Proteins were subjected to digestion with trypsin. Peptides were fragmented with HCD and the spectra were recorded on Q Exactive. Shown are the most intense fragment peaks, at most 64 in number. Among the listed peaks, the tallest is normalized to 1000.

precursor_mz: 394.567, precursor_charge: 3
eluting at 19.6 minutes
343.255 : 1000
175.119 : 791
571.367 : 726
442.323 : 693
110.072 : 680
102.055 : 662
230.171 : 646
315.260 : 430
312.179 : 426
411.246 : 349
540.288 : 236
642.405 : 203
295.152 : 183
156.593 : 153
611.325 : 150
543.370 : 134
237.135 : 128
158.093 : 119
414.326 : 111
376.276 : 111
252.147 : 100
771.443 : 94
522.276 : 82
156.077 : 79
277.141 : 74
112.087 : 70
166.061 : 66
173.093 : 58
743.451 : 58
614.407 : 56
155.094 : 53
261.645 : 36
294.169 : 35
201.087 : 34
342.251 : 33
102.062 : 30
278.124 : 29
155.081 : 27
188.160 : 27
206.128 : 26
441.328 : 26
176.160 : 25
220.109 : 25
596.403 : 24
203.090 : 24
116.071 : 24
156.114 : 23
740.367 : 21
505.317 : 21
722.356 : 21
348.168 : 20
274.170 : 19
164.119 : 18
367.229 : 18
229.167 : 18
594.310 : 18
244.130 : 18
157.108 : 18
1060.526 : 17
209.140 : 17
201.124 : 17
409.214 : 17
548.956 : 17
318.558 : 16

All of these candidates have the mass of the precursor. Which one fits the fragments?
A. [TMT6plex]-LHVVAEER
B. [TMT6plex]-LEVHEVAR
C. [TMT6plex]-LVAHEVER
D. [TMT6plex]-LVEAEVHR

[TMT6plex]-LVEAEVHR, candidate D. Match counts for b and y ions: 2 for A, 4 for B, 4 for C and 13 for D.

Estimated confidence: confident, 99%
Annotation: 102.055 is imm(E), 110.072 is imm(H), 112.087 is imm(R-NH3), 156.593 is y2++, 157.108 is y1-H2O, 158.093 is y1-NH3, 173.093 is int EA-CO, 175.119 is y1, 201.087 is int EA, 206.128 is y3++, 209.140 is int VH-CO, 230.171 is intact tag, 237.135 is int VH, 261.645 is y4-H2O++, 294.169 is y2-H2O, 295.152 is y2-NH3, 312.179 is y2, 315.260 is a1, 343.255 is b1, 411.246 is y3, 414.326 is a2, 442.323 is b2, 522.276 is y4-H2O, 540.288 is y4, 543.370 is a3, 571.367 is b3, 611.325 is y5, 614.407 is a4, 642.405 is b4, 722.356 is y6-H2O, 740.367 is y6, 743.451 is a5, 771.443 is b5